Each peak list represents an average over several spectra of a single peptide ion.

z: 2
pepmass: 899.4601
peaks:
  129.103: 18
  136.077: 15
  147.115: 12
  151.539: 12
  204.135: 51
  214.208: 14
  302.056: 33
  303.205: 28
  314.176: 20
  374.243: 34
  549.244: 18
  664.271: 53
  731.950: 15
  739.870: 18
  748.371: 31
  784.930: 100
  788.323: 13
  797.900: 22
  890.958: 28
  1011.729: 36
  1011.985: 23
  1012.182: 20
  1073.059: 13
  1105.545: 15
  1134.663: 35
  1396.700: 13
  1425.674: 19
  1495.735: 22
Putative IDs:
#1 NDYRN[+0.9840]KIEAGYVAVGK (confidence 0.99)
PTMs: deamidation on N5
Calculated mass: 1796.9057 Da
Backbone bonds with an ion: 8 of 15
Order not shown by the fragments: N1-D2, Y3-R4, K6-A9, G10-V12
Labelled peaks: 147.12 y1, 204.14 y2, 303.21 y3, 374.24 y4, 1134.66 y11, 784.93 y14(2+), 549.24 b4, 664.27 b5, 1105.55 b9, 1495.74 b13, 748.37 b13(2+), 797.90 b14(2+), 129.10 y1-H2O, 739.87 b13-NH3(2+), 890.96 parent-NH3(2+), 314.18 int IEA, 136.08 imm. Y

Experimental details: The sample under study is from Escherichia coli. The data were collected using HCD fragmentation.